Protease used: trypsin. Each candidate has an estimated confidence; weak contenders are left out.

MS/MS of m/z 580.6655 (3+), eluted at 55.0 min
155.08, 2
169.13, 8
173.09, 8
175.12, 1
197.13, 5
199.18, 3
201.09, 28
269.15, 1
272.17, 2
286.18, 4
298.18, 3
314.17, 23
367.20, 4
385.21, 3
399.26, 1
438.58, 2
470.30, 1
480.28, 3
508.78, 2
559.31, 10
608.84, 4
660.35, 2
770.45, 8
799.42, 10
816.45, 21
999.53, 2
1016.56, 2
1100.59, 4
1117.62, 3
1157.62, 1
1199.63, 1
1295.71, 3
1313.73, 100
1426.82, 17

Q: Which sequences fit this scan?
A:
1. AEILPVTSIPQYRPR | 0.99

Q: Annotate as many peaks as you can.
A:
1313.73 → y11
201.09 → b2
314.17 → b3
816.45 → y6
1426.82 → y12
799.42 → y6-NH3
559.31 → y9++
169.13 → internal-PV-CO
173.09 → a2
770.45 → y13++
197.13 → internal-PV
608.84 → y10++
286.18 → a3
1100.59 → y9-NH3
1117.62 → y9
385.21 → internal-PVTS
298.18 → internal-PVT
272.17 → y2
1016.56 → y8
999.53 → y8-NH3
508.78 → y8++
175.12 → y1

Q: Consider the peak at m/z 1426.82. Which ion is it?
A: For m/z 1426.82, the assignment is y12: the last 12 residues (LPVTSIPQYRPR), charge 1+.